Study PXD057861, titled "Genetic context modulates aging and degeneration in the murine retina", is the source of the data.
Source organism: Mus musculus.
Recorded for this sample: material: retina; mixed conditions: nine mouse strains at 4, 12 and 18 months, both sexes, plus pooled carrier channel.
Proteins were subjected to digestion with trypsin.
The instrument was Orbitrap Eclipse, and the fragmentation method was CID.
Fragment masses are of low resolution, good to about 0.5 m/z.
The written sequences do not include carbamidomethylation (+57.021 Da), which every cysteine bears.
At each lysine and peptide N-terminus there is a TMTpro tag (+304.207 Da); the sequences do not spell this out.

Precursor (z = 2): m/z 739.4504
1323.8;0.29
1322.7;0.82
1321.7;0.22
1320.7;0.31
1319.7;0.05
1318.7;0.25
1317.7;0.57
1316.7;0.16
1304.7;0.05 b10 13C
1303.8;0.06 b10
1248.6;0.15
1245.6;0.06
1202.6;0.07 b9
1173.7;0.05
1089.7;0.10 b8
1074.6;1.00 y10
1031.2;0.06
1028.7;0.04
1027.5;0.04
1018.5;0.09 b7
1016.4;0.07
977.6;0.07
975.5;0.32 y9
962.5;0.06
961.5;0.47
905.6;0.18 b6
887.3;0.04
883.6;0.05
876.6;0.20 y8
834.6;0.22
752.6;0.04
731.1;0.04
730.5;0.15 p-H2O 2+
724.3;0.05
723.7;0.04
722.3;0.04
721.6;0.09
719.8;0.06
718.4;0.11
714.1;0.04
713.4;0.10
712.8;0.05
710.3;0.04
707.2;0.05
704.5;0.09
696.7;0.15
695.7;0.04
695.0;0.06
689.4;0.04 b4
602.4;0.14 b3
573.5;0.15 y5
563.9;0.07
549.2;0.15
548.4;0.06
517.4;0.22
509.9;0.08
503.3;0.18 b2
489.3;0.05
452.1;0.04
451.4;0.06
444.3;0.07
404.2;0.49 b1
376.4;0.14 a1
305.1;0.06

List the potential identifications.
1. VVVSSELALTR (near certain)